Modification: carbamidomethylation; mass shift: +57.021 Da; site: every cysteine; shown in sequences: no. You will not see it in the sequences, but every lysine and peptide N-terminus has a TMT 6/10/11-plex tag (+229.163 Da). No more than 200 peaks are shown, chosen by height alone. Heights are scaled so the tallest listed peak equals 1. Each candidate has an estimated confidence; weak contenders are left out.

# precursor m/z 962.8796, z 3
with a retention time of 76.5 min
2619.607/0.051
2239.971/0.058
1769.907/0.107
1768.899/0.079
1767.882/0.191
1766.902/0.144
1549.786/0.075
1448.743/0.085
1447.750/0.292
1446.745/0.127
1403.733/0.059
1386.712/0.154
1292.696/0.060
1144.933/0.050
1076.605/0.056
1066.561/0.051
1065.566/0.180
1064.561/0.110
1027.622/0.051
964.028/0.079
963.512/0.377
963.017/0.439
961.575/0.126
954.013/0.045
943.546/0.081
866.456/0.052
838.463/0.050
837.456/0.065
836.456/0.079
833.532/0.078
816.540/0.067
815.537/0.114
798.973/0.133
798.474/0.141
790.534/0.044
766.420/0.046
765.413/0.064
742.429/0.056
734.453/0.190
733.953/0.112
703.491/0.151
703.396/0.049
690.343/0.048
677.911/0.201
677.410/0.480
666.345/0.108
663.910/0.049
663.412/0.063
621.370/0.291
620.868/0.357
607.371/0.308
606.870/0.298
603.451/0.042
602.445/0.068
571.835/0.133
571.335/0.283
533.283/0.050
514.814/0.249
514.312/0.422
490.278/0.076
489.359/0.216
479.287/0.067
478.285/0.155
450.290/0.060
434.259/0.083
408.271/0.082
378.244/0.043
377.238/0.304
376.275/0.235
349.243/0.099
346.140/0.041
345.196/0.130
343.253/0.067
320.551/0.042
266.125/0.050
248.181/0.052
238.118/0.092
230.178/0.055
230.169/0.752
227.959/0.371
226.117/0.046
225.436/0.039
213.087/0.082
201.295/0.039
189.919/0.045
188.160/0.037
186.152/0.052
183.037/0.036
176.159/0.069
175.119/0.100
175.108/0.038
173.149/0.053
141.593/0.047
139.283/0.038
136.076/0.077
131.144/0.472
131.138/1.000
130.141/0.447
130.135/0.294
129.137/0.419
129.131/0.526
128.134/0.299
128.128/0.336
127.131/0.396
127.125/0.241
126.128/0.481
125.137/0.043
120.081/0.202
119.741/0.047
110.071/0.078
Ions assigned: 126.128 (reporter ion) | 127.125 (reporter ion) | 127.131 (reporter ion) | 128.128 (reporter ion) | 128.134 (reporter ion) | 129.131 (reporter ion) | 129.137 (reporter ion) | 130.135 (reporter ion) | 130.141 (reporter ion) | 131.138 (reporter ion) | 131.144 (reporter ion) | 230.169 (whole tag) | 345.196 (b1) | 376.275 (y1) | 408.271 (b3^2) | 489.359 (y2) | 514.312 (b5^2) | 514.814 (b5^2 iso1) | 571.335 (b6^2) | 571.835 (b6^2 iso1) | 602.445 (y3) | 603.451 (y3 iso1) | 620.868 (b7^2) | 621.370 (b7^2 iso1) | 677.410 (b8^2) | 677.911 (b8^2 iso1) | 703.491 (y4) | 733.953 (b9^2) | 734.453 (b9^2 iso1) | 798.474 (b10^2) | 798.973 (b10^2 iso1) | 815.537 (b3) | 816.540 (b3 iso1) | 1027.622 (b5) | 1076.605 (y7)
Peptide matches:
1) DLKPDNVLLETNDEETLLK, probability 0.99
PTMs: only the fixed ones; Formula: C119[13C]12H219N26[15N]3O42; Precursor mass error: -1.3 ppm; Cleavages seen: 13 of 18; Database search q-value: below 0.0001; Taxon: Drosophila melanogaster; Stretches of unproven order: L2-K3, P4-D5, T11-N12, D13-E15

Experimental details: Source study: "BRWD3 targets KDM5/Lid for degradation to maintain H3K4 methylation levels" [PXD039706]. Sample origin: Drosophila melanogaster. Conditions of this sample: material: embryos; time: 18-24 h after egg laying; extract: anti-HA immunoprecipitation; mixed conditions: BRWD3-HA IP and Oregon-R control IP, 3 replicates each. Enzyme used for proteolysis: trypsin. Acquired on Orbitrap Fusion with HCD.